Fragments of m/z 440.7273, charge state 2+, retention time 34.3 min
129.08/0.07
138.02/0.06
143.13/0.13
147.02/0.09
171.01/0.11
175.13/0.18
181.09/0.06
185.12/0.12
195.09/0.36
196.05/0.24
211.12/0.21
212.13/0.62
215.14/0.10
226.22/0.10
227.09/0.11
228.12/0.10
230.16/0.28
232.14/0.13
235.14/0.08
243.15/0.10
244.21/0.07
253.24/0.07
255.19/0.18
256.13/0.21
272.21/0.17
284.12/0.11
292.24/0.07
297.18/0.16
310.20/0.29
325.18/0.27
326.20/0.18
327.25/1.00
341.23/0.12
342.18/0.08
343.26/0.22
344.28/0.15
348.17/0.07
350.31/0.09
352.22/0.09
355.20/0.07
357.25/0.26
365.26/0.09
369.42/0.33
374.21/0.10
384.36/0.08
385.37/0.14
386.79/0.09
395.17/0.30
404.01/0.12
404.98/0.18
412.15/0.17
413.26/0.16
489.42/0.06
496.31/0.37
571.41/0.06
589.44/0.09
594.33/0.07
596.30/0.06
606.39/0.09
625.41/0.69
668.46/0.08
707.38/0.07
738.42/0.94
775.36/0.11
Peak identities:
ion	m/z
y1	147.02
y2	310.20
y4	496.31
y5	625.41
y6	738.42
b2	143.13
b3	256.13
b4	385.37
b6	571.41
y1-H2O	129.08
y2-H2O	292.24
What it could be:
1. AAIEGEYK (prob. 99%)
Mods: none; Molecular formula: C39H61N9O14; Precursor error: +7.1 ppm; Share of listed intensity explained: 26%; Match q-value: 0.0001; Precursor neutral mass: 879.440 Da; Stretches of unproven order: G5-E6

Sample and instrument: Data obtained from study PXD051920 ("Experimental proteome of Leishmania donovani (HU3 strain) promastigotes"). Derived from Leishmania donovani. Proteins were digested with trypsin. Instrument of acquisition: LTQ Orbitrap Velos. Fragments were measured at unit resolution, so match them within 0.5 m/z.